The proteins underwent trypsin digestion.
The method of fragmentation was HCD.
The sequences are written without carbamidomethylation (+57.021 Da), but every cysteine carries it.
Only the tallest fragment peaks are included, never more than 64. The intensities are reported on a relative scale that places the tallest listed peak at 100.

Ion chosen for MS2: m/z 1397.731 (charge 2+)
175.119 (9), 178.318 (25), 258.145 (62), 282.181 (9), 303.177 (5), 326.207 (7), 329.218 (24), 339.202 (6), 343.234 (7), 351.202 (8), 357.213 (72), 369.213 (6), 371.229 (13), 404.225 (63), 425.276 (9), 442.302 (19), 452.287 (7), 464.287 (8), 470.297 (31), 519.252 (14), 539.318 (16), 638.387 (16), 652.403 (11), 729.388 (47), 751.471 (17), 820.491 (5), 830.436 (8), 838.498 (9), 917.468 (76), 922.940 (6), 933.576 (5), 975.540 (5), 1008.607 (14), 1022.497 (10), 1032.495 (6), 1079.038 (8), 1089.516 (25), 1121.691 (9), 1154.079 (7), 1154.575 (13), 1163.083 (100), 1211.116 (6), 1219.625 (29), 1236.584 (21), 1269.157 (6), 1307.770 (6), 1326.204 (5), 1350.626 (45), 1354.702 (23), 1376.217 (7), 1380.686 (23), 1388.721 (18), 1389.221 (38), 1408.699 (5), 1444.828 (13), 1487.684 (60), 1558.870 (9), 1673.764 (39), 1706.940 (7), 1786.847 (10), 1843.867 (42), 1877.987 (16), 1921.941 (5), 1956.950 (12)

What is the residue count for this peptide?
Length: 26 residues.

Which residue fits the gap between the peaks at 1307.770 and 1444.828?
Observed difference: 137.058. Matching residue: histidine (H). Residue mass: 137.059.

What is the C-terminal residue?
Arginine, symbol R.

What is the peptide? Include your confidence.
SGLVLPALSLGLWHNFGDSTPIDTQR, probability 99%

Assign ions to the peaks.
175.119 is y1 +R, 303.177 is y2 +Q, 404.225 is y3 +T, 519.252 is y4 +D, 729.388 is y6 +PI, 830.436 is y7 +T, 917.468 is y8 +S, 1032.495 is y9 +D, 1089.516 is y10 +G, 1236.584 is y11 +F, 1350.626 is y12 +N, 1487.684 is y13 +H, 1673.764 is y14 +W, 1786.847 is y15 +L, 1843.867 is y16 +G, 1956.950 is y17 +L, 1022.497 is y18^2+ +S, 1079.038 is y19^2+ +L, 1163.083 is y21^2+ +PA, 1219.625 is y22^2+ +L, 1269.157 is y23^2+ +V, 258.145 is b3 +SGL, 357.213 is b4 +V, 470.297 is b5 +L, 638.387 is b7 +PA, 751.471 is b8 +L, 838.498 is b9 +S, 1008.607 is b11 +LG, 1121.691 is b12 +L, 1307.770 is b13 +W, 1444.828 is b14 +H, 1558.870 is b15 +N, 1877.987 is b18 +FGD, 1154.079 is y21-H2O^2+, 1154.575 is y21-NH3^2+, 1211.116 is y22-NH3^2+, 339.202 is b4-H2O, 452.287 is b5-H2O, 820.491 is b9-H2O, 933.576 is b10-H2O, 329.218 is a4, 442.302 is a5, 1388.721 is parent-H2O^2+, 1389.221 is parent-NH3^2+, 282.181 is internal LPA, 369.213 is internal PALS, 371.229 is internal LSLG, 539.318 is internal PALSLG

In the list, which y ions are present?
y1, y2, y3, y4, y6, y7, y8, y9, y10, y11, y12, y13, y14, y15, y16, y17, y18, y19, y21, y22 and y23.

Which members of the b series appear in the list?
b3, b4, b5, b7, b8, b9, b11, b12, b13, b14, b15 and b18.

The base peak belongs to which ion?
The ion y21^2+ accounts for m/z 1163.083: the last 21 residues (PALSLGLWHNFGDSTPIDTQR), charge 2+.

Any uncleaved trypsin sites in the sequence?
Missed cleavages: none.